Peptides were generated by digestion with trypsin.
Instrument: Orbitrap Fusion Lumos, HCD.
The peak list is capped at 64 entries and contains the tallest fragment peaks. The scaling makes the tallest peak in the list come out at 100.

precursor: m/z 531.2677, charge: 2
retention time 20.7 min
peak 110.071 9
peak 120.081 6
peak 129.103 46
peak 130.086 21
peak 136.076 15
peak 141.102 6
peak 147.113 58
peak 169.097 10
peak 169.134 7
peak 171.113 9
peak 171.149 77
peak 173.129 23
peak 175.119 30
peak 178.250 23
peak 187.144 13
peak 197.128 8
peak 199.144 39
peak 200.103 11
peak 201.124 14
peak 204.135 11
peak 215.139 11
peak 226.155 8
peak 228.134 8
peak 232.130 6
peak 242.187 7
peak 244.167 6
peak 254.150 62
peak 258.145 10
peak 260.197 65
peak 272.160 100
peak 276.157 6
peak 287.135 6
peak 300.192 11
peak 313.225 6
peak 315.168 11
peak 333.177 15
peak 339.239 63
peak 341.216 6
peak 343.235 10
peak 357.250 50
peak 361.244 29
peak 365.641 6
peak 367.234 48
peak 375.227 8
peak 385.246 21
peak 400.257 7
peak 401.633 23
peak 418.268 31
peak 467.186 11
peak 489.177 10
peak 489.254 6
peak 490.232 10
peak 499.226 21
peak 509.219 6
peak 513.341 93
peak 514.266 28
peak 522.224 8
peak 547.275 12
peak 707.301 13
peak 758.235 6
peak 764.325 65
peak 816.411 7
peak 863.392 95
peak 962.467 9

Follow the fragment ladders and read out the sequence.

Precursor at m/z 531.2677 and 2+, hence neutral mass 1060.521 Da.

y-ion ladder, read starting at the C-terminus, from H2O plus a proton (19.018):
y1 147.113: +128.095 = K
y2 276.157: +129.044 = E
y3 375.227: +99.070 = V
y5 547.275: +172.048 = a gap that fits D + G (order open)
y6 707.301: +160.026 = C(+57.02)
y7 764.325: +57.024 = G
y8 863.392: +99.067 = V
y9 962.467: +99.075 = V
Subtracting the last y ion from MH+: 99.06 = V

Together the steps give VVVGC(cam)(172.048 Da)VEK, with each open stretch written as its mass.

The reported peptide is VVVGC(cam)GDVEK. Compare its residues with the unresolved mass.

The gap of 172.048 is GD, calculated 172.048.
Whole peptide: calculated 1060.522 Da, measured 1060.521.

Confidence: 0.99
Annotation: 147.113 [y(1)] | 276.157 [y(2)] | 375.227 [y(3)] | 547.275 [y(5)] | 707.301 [y(6)] | 764.325 [y(7)] | 863.392 [y(8)] | 962.467 [y(9)] | 199.144 [b(2)] | 129.103 [y(1)-H2O] | 130.086 [y(1)-NH3] | 258.145 [y(2)-H2O] | 171.149 [a(2)]